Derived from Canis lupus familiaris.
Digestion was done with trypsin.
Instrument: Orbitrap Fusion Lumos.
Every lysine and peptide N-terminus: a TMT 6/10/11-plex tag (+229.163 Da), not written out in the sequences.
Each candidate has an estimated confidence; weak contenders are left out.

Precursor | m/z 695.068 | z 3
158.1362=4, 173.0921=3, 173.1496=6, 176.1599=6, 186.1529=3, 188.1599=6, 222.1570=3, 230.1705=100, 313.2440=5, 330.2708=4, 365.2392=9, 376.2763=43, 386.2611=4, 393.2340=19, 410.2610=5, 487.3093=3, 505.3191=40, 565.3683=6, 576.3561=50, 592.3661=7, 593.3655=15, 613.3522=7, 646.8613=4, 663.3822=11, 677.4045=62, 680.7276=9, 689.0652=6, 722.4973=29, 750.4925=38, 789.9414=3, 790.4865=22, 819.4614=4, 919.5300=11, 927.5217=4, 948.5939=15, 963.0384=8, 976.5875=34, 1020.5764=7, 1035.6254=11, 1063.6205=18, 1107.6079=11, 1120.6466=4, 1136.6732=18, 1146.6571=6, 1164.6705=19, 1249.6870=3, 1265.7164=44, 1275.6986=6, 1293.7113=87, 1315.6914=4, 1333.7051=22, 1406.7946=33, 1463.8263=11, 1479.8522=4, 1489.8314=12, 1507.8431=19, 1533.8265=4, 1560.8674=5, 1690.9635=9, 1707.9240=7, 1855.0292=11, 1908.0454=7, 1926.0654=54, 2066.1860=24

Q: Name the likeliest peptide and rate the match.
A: YKPESTELTAEK
Probability: 0.99

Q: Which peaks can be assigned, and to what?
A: y1 (376.2763), y2 (505.3191), y3 (576.3561), y4 (677.4045), y5 (790.4865), y6 (919.5300), y7 (1020.5764), y8 (1107.6079), y10 (1333.7051), y11 (1690.9635), b1 (393.2340), b2 (750.4925), b4 (976.5875), b5 (1063.6205), b6 (1164.6705), b7 (1293.7113), b8 (1406.7946), b9 (1507.8431), b10 2+ (789.9414), b11 (1707.9240), y2-H2O (487.3093), y10-H2O (1315.6914), b6-H2O (1146.6571), b7-H2O (1275.6986), b9-H2O (1489.8314), b10-H2O (1560.8674), a1 (365.2392), a2 (722.4973), a4 (948.5939), a5 (1035.6254), a6 (1136.6732), a7 (1265.7164), a9 (1479.8522), prec-H2O 3+ (689.0652), int. TA (173.0921), tag ion (230.1705)

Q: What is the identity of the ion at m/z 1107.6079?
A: m/z 1107.6079: y8, the last 8 residues (STELTAEK), charge 1+.

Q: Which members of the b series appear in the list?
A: b1, b2, b4, b5, b6, b7, b8, b9, b10 and b11.

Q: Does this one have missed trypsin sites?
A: There are none.